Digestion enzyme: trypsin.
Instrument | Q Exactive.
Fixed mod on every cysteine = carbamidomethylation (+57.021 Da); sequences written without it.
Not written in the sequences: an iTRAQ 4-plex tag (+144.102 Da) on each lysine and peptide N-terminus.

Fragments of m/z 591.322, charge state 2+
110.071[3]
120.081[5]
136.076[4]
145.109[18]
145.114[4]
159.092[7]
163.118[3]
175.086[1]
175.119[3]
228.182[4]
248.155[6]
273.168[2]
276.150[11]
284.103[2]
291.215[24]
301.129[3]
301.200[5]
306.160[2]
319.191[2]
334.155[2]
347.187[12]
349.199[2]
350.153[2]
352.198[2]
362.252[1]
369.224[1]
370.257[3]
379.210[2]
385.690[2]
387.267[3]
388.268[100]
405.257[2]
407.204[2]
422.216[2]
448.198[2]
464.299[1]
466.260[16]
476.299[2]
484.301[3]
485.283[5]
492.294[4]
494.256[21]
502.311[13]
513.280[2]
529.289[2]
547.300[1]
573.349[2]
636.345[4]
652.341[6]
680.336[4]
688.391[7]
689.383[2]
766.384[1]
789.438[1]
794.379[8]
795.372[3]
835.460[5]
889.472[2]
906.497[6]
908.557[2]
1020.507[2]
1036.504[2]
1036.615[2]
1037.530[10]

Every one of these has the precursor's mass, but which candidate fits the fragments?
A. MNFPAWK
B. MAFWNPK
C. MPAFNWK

The answer is MAFWNPK, option B.

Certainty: 0.99
Identified fragments: 388.268 = y2, 291.215 = y1, 494.256 = b3, 145.109 = intact tag, 466.260 = a3, 502.311 = y3, 347.187 = b2, 276.150 = b1, 794.379 = b5, 688.391 = y4, 159.092 = immonium W, 906.497 = y6, 248.155 = a1, 652.341 = a4, 835.460 = y5, 120.081 = immonium F, 485.283 = y3-NH3, 680.336 = b4, 484.301 = y3-H2O, 370.257 = y2-H2O, 301.129 = int. WN, 319.191 = a2, 334.155 = int. FW, 889.472 = y6-NH3, 448.198 = int. FWN, 306.160 = int. FW-CO, 766.384 = a5